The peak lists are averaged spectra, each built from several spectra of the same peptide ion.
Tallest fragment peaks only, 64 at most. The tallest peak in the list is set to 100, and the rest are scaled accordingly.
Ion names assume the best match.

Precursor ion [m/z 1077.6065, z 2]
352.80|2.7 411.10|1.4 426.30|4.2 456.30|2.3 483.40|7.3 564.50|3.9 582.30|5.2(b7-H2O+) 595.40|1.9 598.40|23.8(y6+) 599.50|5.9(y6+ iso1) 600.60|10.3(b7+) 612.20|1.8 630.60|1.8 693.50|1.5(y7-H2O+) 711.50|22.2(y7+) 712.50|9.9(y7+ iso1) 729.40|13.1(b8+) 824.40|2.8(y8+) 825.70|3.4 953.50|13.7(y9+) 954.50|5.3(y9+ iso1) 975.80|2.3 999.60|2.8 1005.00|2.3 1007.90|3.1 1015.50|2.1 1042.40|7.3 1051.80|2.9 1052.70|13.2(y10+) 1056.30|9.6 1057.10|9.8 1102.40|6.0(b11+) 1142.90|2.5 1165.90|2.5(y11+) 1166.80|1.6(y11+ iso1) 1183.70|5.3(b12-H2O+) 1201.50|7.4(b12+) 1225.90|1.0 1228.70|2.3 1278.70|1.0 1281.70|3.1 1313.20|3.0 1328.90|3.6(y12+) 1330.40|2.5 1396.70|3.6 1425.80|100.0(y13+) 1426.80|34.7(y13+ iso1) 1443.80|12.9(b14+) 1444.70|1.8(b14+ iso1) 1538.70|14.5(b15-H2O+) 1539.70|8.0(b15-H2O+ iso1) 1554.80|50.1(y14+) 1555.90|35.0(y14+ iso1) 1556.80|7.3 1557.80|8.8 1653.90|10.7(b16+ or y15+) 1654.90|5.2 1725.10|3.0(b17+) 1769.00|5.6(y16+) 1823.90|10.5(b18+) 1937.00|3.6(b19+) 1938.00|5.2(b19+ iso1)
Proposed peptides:
  GSVAADVEPYLVELLPAVIAK [99%]
Modified residues: none; Calculated monoisotopic mass: 2153.1984 Da; Intensity explained: 80%; Residues the ladder does not order: G1-A5, D6-V7, P16-A17, A20-K21

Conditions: Origin (species): Schizosaccharomyces pombe. Fragmentation | CID. Fragment m/z values are accurate only to about 0.5.